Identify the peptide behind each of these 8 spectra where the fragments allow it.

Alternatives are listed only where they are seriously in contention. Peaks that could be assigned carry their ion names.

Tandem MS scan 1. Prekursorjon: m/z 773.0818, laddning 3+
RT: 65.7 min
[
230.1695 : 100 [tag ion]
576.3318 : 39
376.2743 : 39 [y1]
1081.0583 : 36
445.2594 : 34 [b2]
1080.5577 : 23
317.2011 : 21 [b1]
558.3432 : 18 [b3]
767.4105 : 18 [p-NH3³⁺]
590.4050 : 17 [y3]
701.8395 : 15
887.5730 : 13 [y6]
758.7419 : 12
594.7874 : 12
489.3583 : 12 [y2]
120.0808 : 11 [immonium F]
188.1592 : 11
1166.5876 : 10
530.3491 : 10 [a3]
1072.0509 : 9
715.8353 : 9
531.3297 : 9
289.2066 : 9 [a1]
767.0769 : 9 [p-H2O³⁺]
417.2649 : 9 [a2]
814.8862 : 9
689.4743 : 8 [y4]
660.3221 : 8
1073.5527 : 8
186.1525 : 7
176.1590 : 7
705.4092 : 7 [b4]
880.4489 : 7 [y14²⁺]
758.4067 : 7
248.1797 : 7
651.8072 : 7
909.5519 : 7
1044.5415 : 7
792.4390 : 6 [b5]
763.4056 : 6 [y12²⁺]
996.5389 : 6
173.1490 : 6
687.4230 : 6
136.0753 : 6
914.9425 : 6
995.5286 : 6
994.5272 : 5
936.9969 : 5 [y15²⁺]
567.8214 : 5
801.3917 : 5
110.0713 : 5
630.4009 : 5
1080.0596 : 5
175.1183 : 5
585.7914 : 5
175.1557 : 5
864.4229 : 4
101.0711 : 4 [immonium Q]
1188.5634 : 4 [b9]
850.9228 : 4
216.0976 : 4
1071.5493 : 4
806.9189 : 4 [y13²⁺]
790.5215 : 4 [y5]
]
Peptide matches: {"[TMT6plex]-SQIFSTASDNQPTVTIK[TMT6plex] plus a sodium ion in place of a proton (+21.982 Da), site not determined": "90%"}

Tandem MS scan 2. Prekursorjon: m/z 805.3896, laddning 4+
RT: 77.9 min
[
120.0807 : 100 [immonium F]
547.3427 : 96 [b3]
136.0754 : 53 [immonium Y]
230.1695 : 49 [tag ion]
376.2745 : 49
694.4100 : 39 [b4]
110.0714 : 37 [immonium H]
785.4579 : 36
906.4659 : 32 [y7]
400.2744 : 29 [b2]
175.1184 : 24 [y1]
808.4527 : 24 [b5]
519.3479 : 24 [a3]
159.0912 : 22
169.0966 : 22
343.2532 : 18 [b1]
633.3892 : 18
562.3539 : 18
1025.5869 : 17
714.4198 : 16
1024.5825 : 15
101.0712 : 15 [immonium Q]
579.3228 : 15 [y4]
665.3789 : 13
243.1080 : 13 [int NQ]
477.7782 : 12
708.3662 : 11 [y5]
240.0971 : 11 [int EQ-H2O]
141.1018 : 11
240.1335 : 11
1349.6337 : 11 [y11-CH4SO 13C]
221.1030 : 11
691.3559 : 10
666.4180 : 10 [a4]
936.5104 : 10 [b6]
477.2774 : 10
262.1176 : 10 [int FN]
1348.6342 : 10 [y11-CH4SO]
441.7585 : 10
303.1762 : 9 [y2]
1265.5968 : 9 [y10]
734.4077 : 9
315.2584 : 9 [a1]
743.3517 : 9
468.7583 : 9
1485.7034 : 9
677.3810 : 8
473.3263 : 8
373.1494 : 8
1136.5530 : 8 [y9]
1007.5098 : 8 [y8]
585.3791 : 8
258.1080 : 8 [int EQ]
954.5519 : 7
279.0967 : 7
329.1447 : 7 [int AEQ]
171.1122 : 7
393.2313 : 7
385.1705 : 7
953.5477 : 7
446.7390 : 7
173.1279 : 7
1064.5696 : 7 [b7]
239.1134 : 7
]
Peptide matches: {"[TMT6plex]-IGFFNQQYAEQLHM[Oxidation]EETPTEYLQR with an M+1 precursor": "95%"}
Order not shown by the fragments: Y8-M14, P18-T19, Y21-L22

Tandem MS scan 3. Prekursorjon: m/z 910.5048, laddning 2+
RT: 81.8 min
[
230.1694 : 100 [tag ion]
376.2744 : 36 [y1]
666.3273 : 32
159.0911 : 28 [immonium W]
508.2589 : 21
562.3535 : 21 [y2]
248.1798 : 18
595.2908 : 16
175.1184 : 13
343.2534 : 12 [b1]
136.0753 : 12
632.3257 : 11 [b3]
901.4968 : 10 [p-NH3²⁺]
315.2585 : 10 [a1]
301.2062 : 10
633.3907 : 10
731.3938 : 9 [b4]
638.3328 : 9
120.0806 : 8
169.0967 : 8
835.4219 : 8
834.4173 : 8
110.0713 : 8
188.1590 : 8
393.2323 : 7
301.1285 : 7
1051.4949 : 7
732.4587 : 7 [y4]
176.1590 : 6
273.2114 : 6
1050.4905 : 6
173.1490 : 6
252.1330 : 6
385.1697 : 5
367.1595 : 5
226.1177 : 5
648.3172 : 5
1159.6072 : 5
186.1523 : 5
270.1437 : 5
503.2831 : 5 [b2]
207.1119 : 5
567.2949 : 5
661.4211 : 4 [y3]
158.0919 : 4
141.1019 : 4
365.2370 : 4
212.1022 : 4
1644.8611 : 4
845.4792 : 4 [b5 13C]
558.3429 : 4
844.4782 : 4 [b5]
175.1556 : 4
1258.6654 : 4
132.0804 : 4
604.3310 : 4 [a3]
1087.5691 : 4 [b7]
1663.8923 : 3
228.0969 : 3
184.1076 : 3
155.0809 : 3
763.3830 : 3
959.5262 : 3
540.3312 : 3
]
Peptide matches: {"[TMT6plex]-IC[Carbamidomethyl]EVINEAVWK[TMT6plex] with an M+1 precursor": "70%", "[TMT6plex]-IC[Carbamidomethyl]EVIN[Deamidated]EAVWK[TMT6plex]": "15%"}
A deamidated peptide is hard to tell from a heavier isotope of the unmodified one.

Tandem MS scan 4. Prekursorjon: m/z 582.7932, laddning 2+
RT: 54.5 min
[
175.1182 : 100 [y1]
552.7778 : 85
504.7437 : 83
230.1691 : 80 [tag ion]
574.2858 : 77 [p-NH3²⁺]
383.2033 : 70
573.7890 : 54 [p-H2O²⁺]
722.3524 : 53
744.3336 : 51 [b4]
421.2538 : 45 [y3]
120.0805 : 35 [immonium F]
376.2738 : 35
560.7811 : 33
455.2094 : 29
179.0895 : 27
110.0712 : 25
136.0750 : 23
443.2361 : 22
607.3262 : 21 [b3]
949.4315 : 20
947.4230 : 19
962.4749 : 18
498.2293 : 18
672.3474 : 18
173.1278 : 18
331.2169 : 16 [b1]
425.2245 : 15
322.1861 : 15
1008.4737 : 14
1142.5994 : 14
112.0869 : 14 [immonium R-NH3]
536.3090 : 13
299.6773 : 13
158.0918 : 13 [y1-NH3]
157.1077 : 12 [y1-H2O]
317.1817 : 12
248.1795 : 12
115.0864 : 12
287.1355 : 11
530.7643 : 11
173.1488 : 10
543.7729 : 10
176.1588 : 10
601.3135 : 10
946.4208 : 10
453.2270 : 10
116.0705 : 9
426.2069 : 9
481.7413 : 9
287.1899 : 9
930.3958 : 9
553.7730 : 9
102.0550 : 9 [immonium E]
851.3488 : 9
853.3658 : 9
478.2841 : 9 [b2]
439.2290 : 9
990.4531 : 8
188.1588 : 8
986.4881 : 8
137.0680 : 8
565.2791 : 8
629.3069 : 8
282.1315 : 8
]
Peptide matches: {"[TMT6plex]-TFEDFVR with a sodium ion in place of a proton (+21.982 Da); the site is not settled": "90%"}

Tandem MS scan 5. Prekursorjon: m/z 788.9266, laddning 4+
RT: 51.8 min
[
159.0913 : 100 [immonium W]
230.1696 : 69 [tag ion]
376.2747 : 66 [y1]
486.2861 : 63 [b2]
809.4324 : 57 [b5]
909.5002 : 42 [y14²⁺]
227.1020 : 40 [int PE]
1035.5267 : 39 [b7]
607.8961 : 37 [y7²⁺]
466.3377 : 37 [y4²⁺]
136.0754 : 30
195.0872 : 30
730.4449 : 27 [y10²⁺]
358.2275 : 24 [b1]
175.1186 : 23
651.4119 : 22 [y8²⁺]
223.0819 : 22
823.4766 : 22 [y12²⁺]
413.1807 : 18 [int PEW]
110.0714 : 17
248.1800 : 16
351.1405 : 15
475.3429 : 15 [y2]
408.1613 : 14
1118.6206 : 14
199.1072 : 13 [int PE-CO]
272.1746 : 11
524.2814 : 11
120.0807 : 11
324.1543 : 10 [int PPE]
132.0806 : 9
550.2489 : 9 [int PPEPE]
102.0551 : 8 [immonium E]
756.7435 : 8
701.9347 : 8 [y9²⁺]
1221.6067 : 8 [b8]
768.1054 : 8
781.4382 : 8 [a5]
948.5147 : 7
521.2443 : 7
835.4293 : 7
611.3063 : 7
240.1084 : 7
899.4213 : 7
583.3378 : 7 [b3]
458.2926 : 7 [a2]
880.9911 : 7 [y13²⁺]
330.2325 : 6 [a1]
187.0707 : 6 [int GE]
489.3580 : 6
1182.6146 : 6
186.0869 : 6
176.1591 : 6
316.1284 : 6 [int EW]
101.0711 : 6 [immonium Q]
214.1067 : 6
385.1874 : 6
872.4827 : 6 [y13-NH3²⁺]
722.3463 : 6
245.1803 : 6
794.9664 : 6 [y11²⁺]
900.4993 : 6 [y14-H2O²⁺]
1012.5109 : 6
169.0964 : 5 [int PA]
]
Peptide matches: {"[TMT6plex]-QQPPEPEWIGDGEGTSPADK[TMT6plex]VVK[TMT6plex] with an M+1 precursor": "99%"}
Order not shown by the fragments: P4-E5, P6-E7, P17-D19, K20-V21

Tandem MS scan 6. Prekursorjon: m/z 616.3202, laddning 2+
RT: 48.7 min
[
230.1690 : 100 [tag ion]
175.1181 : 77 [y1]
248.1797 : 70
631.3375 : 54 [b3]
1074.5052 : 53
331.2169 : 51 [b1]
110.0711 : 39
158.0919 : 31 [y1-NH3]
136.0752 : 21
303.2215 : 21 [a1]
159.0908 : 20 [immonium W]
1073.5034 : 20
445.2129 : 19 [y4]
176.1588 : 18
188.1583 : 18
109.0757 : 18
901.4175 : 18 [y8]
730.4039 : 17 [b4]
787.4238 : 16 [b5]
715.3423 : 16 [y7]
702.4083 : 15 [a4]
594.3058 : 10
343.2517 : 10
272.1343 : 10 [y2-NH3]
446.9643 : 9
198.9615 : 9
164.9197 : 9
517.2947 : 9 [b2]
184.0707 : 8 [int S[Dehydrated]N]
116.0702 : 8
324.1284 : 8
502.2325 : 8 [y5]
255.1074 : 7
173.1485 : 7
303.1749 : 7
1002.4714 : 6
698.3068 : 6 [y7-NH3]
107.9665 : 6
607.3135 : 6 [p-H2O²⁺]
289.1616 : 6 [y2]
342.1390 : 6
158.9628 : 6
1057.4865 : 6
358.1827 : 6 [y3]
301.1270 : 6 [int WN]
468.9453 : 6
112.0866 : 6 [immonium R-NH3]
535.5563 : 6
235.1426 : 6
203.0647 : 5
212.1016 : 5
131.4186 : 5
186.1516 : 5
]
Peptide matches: {"[TMT6plex]-TWNVGSS[Dehydrated]NR": "75%", "[TMT6plex]-TWNVGS[Dehydrated]SNR": "15%"}
These differ only in where the modification sits.

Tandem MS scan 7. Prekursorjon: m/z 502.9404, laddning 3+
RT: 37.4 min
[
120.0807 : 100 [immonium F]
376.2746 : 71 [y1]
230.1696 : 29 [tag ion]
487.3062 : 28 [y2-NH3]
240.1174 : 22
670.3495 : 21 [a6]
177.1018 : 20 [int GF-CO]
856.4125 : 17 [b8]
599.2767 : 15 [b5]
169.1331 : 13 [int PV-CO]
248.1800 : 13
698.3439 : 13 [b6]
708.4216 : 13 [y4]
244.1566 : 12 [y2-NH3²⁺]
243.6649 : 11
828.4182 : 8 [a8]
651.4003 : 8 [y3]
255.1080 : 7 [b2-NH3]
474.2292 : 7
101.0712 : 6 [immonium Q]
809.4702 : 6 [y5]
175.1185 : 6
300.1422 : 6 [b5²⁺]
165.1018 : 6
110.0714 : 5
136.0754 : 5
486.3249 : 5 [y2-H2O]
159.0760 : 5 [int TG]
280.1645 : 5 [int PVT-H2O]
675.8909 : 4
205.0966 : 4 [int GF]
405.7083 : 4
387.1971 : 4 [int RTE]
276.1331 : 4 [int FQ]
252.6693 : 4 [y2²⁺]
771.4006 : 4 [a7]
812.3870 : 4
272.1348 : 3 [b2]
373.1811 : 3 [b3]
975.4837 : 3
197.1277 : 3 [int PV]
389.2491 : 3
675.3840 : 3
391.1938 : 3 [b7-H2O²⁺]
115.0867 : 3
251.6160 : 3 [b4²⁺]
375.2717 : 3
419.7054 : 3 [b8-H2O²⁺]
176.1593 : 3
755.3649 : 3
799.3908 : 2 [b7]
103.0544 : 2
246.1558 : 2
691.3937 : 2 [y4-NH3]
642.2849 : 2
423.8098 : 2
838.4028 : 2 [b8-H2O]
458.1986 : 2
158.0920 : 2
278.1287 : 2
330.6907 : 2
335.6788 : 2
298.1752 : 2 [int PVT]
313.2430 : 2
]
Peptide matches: {"DRTEPVTGFQK[TMT6plex]": "99%"}
Order not shown by the fragments: D1-R2

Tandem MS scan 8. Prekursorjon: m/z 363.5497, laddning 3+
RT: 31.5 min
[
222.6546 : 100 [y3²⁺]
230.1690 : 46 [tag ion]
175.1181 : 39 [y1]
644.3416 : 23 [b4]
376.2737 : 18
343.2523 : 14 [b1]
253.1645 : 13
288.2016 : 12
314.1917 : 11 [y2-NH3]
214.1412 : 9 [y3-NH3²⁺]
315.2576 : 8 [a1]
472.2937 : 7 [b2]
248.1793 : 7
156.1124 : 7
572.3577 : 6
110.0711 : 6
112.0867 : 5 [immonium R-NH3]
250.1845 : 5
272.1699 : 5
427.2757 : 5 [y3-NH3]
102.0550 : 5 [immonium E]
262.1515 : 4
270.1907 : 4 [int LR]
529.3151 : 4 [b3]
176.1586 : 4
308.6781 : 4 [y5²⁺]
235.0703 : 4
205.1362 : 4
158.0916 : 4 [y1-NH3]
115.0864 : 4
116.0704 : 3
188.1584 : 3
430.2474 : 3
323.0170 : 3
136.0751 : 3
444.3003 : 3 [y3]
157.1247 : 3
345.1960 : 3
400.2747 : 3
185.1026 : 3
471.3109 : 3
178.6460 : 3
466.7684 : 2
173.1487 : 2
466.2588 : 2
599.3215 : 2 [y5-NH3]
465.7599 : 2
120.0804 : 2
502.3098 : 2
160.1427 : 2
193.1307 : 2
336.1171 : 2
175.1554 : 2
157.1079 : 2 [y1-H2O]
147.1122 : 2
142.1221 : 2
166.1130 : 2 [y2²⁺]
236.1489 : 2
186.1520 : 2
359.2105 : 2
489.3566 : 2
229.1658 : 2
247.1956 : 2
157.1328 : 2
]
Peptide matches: {"[TMT6plex]-LEGDLRR with an M+1 precursor": "99%"}
Order not shown by the fragments: none

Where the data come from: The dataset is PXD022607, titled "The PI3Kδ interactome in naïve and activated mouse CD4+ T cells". The sample was sourced from Mus musculus. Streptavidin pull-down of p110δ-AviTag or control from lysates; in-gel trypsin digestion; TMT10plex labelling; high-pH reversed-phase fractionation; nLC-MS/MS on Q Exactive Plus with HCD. Recorded for this sample: material: CD4+ T cell blasts; extract: streptavidin affinity purification; mixed: p110δ-AviTag vs control pull-down, unstimulated vs TCR-stimulated. Proteins were subjected to digestion with trypsin. The instrument in this experiment was Q Exactive Plus; ions were fragmented by HCD.